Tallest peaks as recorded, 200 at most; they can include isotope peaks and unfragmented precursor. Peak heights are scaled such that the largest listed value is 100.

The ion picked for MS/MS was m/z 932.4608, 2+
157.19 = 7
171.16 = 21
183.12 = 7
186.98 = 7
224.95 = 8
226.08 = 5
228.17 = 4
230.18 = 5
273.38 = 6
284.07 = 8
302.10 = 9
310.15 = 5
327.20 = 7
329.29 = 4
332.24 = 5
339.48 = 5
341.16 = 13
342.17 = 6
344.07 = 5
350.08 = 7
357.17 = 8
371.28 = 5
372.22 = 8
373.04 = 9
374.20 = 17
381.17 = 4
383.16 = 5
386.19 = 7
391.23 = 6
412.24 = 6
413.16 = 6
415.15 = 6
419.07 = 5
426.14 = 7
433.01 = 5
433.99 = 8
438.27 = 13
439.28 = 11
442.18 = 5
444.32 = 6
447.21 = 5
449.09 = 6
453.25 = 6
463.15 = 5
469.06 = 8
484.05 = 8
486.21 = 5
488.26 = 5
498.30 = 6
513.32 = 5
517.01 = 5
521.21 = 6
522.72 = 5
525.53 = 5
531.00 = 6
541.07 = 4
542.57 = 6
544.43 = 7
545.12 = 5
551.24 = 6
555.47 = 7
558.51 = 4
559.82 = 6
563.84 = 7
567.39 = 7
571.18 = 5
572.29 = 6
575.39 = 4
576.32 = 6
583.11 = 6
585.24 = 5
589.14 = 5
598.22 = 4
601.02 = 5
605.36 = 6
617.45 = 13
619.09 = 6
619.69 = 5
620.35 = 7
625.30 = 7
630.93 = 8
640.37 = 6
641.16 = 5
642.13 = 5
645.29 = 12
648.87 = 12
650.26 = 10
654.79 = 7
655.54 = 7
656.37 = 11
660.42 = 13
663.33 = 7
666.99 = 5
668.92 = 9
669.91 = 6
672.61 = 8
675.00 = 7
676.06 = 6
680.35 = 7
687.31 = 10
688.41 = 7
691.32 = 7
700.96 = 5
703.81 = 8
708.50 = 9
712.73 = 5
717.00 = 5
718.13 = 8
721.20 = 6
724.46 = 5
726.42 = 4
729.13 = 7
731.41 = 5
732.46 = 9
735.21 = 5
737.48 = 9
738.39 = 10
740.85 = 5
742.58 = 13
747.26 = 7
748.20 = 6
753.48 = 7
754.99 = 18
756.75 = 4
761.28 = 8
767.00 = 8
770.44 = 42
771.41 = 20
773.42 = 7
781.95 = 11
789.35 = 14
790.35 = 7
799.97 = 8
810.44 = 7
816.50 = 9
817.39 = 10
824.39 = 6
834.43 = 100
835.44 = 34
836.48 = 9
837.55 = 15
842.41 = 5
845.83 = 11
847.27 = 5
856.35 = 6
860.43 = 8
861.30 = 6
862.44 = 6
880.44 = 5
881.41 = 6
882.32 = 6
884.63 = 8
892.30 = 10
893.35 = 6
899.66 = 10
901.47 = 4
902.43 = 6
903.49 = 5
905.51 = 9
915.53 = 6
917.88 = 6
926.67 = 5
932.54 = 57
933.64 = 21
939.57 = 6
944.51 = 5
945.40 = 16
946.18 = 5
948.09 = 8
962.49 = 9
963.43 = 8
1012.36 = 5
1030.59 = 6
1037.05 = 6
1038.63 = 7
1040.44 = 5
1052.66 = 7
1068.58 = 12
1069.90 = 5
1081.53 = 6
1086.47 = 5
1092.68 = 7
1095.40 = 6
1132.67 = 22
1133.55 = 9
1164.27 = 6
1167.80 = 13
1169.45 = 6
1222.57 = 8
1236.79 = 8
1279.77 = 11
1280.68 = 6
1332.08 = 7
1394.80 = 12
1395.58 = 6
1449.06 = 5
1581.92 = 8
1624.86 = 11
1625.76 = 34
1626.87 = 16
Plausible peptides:
- VAIGEDFGLQPGEISM[Oxidation]GK, 99%
Mods: oxidation on M16 | Monoisotopic mass: 1862.9084 Da | Organism: Ruminiclostridium cellulolyticum | Observed mass: 1862.907 Da | Residues whose order the peaks leave open: V1-A2, S15-K18
Annotated peaks: b2+ 171.16 | b3+ 284.07 | b4+ 341.16 | y4+ 438.27 | y5+ 551.24 | b6+ 585.24 | y6+ 680.35 | b7+ 732.46 | y7+ 737.48 | a8+ 761.28 | b8+ 789.35 | b8+ 13C 790.35 | y8-H2O+ 816.50 | y8-NH3+ 817.39 | y8+ 834.43 | y8+ 13C 835.44 | b9-H2O+ 884.63 | b9+ 902.43 | y9-H2O+ 944.51 | y9-NH3+ 945.40 | y9+ 962.49 | b10+ 1030.59 | y11+ 1132.67 | y11+ 13C 1133.55 | y12+ 1279.77 | y12+ 13C 1280.68 | y13+ 1394.80

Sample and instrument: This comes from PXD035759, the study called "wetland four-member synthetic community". Sample conditions: organism: Ruminiclostridium cellulolyticum + Desulfovibrio vulgaris + Methanospirillum hungatei + Methanosaeta concilii; strain: H10 + Hildenborough + JF-1 + GP6; material: cells (quad-culture cell pellet); medium: modified VM medium with 10 g/L cellulose. Digested with trypsin. Recorded with HCD fragmentation (instrument: LTQ Orbitrap Elite). MS2 resolution: low (0.5 m/z tolerance).